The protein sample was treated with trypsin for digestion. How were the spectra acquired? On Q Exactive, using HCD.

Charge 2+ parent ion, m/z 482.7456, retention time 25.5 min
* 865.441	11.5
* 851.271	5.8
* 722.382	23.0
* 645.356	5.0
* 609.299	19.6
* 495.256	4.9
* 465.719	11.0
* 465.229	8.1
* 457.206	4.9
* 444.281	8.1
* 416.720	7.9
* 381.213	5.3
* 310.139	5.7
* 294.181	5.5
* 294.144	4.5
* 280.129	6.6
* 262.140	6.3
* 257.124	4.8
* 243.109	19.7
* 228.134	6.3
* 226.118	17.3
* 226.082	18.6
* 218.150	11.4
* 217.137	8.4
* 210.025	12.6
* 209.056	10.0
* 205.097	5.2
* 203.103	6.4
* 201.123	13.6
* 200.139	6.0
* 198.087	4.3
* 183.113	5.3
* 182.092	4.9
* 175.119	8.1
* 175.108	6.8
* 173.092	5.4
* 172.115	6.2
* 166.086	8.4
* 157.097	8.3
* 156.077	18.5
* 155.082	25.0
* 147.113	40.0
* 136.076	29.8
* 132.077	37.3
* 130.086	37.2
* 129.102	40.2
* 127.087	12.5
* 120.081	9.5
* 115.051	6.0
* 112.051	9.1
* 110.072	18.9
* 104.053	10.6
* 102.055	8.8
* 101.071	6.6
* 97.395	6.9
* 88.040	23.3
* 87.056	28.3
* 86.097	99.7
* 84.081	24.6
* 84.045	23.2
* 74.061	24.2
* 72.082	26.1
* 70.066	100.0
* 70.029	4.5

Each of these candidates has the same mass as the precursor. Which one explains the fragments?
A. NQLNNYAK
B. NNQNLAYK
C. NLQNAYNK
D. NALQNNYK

Selected: A, NQLNNYAK.

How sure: near certain, 99%
Ions assigned: {"86.097": "immonium L/I", "129.102": "y1-H2O", "147.113": "y1", "130.086": "y1-NH3", "136.076": "immonium Y", "87.056": "a1", "84.081": "immonium K-NH3", "84.045": "immonium Q-NH3", "722.382": "y6", "243.109": "b2", "609.299": "y5", "226.082": "b2-NH3", "201.123": "y2-NH3", "218.150": "y2", "101.071": "immonium Q", "200.139": "y2-H2O", "381.213": "y3", "495.256": "y4"}